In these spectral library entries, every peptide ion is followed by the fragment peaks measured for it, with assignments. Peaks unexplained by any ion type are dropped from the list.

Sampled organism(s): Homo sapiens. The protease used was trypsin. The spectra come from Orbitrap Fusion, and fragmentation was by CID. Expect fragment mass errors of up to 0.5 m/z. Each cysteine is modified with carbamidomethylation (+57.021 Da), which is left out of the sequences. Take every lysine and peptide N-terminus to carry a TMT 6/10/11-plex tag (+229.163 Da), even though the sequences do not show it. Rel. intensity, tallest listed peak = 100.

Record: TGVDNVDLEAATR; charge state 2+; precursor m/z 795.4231
418.3 25 y4
602.4 75 b4
660.3 81 y6
716.4 21 b5
775.3 27 y7
786.5 56 prec-H2O²⁺
930.4 100 b7
988.5 69 y9
1172.7 33 b9
1259.4 14 y12
Est. probability: 99%

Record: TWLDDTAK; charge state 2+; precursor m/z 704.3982
331.3 15 b1
376.4 22 y1
517.4 20 b2
548.5 100 y3
630.4 25 b3
631.5 11 b3+i
663.4 64 y4
664.5 15 y4+i
695.6 47 prec-H2O²⁺
745.4 70 b4
746.4 11 b4+i
778.3 27 y5
860.6 95 b5
891.3 27 y6
961.6 11 b6
1077.5 38 y7
Est. probability: 99%

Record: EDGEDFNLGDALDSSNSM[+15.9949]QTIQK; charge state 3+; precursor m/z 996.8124
376.3 46 y1
504.4 100 y2
505.4 21 y2+i
575.6 24 b8²⁺
617.4 41 y3
697.1 33 b11²⁺
718.5 39 y4
775.4 27 b5
846.3 31 y5
920.7 30 y15²⁺
922.3 39 b6
975.6 30 y6-H2O
1036.2 34 b7
1080.4 23 y7
1177.8 76 b20-H2O²⁺
1186.6 47 b20²⁺
1243.4 22 b21²⁺
1307.5 23 b22²⁺
1321.5 23 b10
1392.6 28 b11
1393.5 22 b11+i
1505.7 43 b12
1506.8 40 b12+i
1620.8 27 b13
1621.8 22 b13+i
Est. probability: 99%